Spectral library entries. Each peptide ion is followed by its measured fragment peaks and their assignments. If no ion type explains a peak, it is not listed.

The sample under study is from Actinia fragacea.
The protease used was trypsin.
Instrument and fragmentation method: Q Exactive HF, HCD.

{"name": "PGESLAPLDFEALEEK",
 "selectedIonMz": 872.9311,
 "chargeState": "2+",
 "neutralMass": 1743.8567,
 "peaks": [[129.1017,8,"y1-H2O"],[147.1119,9,"y1"],[155.0805,24,"b2"],[217.0808,10,"internal ES"],[243.1327,14,"internal LE"],[256.1272,14,"a3"],[258.1432,8,"y2-H2O"],[276.1537,9,"y2"],[284.1225,59,"b3"],[326.1690,19,"internal PLD"],[353.1433,22,"b4-H2O"],[371.1538,29,"b4"],[387.1839,9,"y3-H2O"],[456.2428,26,"a5"],[466.2280,18,"b5-H2O"],[484.2362,19,"b5"],[518.2784,10,"y4"],[527.2797,22,"a6"],[537.2637,17,"b6-H2O"],[555.2742,24,"b6"],[589.3164,17,"y5"],[673.3144,20,"internal PLDFEA"],[718.3551,7,"y6"],[865.4274,12,"y7"],[980.4495,12,"y8"],[1190.5865,100,"y10"],[1261.6255,41,"y11"],[1374.6964,11,"y12"],[1461.7352,8,"y13"]]}
How sure: high, 99%